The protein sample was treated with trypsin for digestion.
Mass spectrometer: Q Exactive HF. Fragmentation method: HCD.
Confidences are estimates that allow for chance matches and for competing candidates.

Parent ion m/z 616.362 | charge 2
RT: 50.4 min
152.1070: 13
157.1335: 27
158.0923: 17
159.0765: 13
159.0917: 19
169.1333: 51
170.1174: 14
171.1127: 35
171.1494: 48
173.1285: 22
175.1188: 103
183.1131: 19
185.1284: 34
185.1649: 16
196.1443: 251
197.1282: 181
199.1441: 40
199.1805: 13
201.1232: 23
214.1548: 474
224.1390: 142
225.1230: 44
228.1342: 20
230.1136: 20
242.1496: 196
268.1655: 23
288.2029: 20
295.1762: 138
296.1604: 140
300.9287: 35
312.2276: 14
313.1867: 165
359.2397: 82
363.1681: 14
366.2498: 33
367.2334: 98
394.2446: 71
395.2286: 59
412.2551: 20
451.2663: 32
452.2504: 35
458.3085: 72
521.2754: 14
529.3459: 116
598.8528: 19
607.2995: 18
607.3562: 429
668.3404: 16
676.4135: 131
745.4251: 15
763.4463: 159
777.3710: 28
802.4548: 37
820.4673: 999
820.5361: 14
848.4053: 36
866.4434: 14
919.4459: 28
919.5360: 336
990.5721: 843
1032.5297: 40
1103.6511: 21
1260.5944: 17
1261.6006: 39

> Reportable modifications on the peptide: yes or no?
No, there is none to report.

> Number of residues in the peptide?
12 residues.

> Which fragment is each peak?
y1 +R 175.1188, y2 +L 288.2029, y3 +A 359.2397, y4 +V 458.3085, y5 +A 529.3459, y6 +F 676.4135, y7 +S 763.4463, y8 +G 820.4673, y9 +V 919.5360, y10 +A 990.5721, y11 +I 1103.6511, b2 +QI 242.1496, b3 +A 313.1867, b4 +V 412.2551, y1-NH3 158.0923, y8-H2O 802.4548, b2-H2O 224.1390, b2-NH3 225.1230, b3-H2O 295.1762, b3-NH3 296.1604, b4-H2O 394.2446, b4-NH3 395.2286, b5-H2O 451.2663, b5-NH3 452.2504, a2 214.1548, precursor-H2O²⁺ 607.3562, internal IA-CO 157.1335, internal AV 171.1127, internal IA 185.1284, internal AVG 228.1342, internal GSFA 363.1681

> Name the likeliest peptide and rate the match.
QIAVGSFAVALR
Probability correct: 0.99

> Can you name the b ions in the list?
b2, b3 and b4.

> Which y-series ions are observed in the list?
y1, y2, y3, y4, y5, y6, y7, y8, y9, y10 and y11.